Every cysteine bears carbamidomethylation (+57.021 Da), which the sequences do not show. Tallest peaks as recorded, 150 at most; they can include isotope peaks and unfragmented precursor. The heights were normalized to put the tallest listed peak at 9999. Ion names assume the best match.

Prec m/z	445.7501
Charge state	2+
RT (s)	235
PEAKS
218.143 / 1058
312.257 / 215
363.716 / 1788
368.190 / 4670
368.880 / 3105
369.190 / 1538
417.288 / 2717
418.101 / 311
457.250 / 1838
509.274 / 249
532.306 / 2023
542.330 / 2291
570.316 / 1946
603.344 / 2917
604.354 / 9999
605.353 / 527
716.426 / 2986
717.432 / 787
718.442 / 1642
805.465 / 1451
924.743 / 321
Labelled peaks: y4 = 417.288, y5 = 532.306, y6 = 603.344, y7 = 716.426, y7 iso1 = 717.432
Top candidate: SSLADAKAK [0.99]
Modified residues: none
Calculated monoisotopic mass: 889.4869 Da
Precursor mass error: -1.4 ppm
Bond coverage: 4 of 8
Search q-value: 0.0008
Source protein: Quinol:cytochrome C oxidoreductase (BKM63_09175, A0A1J7CTP8)
Observed mass: 889.486 Da

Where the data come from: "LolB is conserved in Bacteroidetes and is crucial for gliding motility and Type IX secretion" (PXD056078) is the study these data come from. Organism(s): Flavobacterium johnsoniae. Protease for the digest: trypsin. Instrument of acquisition: timsTOF Pro.